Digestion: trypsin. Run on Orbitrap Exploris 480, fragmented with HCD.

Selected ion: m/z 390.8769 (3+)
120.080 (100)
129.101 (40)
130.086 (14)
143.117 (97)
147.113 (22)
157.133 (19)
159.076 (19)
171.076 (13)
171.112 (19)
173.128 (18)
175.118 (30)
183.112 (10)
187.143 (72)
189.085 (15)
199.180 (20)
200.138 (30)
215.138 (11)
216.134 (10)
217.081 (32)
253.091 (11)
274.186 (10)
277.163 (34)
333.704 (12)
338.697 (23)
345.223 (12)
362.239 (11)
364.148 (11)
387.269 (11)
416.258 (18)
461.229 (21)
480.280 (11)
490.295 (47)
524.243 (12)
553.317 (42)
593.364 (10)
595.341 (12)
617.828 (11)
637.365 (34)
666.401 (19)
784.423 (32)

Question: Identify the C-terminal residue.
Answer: It is lysine (K).

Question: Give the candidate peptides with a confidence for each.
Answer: AVTDFFGASKK (confidence 99%)

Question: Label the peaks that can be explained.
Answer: 120.080 (imm F), 129.101 (y(1)-H2O+), 130.086 (y(1)-NH3+), 143.117 (a(2)+), 147.113 (y(1)+), 171.112 (b(2)+), 362.239 (y(3)+), 364.148 (int(TDF)), 490.295 (y(5)+), 637.365 (y(6)+), 784.423 (y(7)+)

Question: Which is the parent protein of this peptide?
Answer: DNA topoisomerase 2 top-2 (top-2, Q23670), residues 1452 to 1462.

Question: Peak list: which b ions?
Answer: b2.

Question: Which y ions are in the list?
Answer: y1, y3, y5, y6 and y7.

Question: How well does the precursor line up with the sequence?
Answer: The m/z calculates to 390.8766, so the error is +0.7 ppm.